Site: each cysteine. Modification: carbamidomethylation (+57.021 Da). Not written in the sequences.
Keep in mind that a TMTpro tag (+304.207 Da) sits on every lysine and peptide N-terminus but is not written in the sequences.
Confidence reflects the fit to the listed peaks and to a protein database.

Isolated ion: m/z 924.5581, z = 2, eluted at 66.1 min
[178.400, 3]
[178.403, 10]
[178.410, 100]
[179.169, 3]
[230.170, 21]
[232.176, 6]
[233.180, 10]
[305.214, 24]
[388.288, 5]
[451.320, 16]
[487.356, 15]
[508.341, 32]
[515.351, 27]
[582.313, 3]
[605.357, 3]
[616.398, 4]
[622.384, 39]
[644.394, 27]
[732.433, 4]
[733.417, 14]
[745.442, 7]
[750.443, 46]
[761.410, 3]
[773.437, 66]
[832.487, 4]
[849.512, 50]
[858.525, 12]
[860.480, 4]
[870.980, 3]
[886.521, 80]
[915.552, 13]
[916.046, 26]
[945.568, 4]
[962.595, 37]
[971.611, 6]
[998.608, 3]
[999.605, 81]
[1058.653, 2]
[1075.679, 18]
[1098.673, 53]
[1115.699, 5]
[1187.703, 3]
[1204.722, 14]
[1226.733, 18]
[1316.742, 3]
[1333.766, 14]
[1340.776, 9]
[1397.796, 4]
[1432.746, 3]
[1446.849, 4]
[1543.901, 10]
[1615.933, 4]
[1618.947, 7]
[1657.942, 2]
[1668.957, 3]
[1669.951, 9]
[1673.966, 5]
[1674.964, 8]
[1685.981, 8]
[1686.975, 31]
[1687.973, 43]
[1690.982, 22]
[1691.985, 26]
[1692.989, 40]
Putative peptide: PIEEIIVQNGK - 99%
Mods: only the fixed ones
Elemental formula: C71[13C]14H144N16[15N]4O24
Mass error: +0.2 ppm
Matched intensity: 66%
Backbone bonds with an ion: 10 of 10
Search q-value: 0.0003
Protein: Rab GDP dissociation inhibitor beta (GDI2, P50395)
Location: 254-264
Precursor neutral mass: 1847.102 Da
Order not shown by the fragments: none
Assignments: [(305.214, "whole tag"), (451.320, "y1"), (487.356, "a2"), (508.341, "y2"), (515.351, "b2"), (605.357, "y3-17"), (616.398, "a3"), (622.384, "y3"), (644.394, "b3"), (732.433, "y4-18"), (733.417, "y4-17"), (745.442, "a4"), (750.443, "y4"), (773.437, "b4"), (832.487, "y5-17"), (849.512, "y5"), (858.525, "a5"), (886.521, "b5"), (915.552, "precursor-18(2+)"), (916.046, "precursor-17(2+)"), (945.568, "y6-17"), (962.595, "y6"), (971.611, "a6"), (999.605, "b6"), (1058.653, "y7-17"), (1075.679, "y7"), (1098.673, "b7"), (1187.703, "y8-17"), (1204.722, "y8"), (1226.733, "b8"), (1316.742, "y9-17"), (1333.766, "y9"), (1340.776, "b9"), (1397.796, "b10"), (1446.849, "y10")]

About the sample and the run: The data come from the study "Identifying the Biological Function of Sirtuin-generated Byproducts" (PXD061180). The sample derives from Homo sapiens. The sample: strain: HCT116; material: cell lysate; extract: soluble fraction after 48-58 °C heat gradient; multiplexed treatments: water control, O-acetyl-ADP-ribose, ADP-ribose, nicotinamide, NAD, AMP (1 mM each). Digested with trypsin. Spectra were recorded on Orbitrap Fusion Lumos using HCD fragmentation.